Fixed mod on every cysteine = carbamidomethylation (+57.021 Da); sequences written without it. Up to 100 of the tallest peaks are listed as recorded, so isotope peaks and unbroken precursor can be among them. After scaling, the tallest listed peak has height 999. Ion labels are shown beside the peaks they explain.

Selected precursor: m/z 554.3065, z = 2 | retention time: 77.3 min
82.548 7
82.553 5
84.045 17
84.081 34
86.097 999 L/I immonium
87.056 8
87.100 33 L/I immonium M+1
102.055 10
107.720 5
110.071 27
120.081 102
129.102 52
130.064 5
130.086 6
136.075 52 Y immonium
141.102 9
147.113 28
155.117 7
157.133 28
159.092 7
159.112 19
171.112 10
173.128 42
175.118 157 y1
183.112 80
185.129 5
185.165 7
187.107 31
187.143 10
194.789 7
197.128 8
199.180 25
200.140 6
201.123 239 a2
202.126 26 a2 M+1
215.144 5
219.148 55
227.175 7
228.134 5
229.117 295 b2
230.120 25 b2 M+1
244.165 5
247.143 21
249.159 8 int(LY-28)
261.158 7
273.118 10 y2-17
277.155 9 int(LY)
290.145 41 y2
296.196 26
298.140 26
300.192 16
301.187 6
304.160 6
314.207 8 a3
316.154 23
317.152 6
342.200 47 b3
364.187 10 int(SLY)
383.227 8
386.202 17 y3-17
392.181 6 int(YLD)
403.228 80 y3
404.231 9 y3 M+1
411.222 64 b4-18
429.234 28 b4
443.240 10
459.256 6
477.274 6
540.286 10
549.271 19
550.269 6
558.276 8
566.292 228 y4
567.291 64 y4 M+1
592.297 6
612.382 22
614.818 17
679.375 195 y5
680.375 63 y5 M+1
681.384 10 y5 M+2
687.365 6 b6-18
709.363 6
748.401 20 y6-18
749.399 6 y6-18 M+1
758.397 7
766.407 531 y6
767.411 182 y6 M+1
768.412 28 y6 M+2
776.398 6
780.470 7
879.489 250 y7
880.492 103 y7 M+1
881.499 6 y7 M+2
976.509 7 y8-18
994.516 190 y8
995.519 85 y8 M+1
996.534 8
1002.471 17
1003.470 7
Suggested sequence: IDISLYLDR
Confidence: 0.99
PTMs: none
Mass error: +1.1 ppm
Cleavages seen: 8 of 8
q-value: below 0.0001
Taxon: Nasonia vitripennis
Residues the ladder does not order: none

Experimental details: Organism of origin: Nasonia vitripennis. Cleavage enzyme: trypsin. Recorded on Q Exactive HF.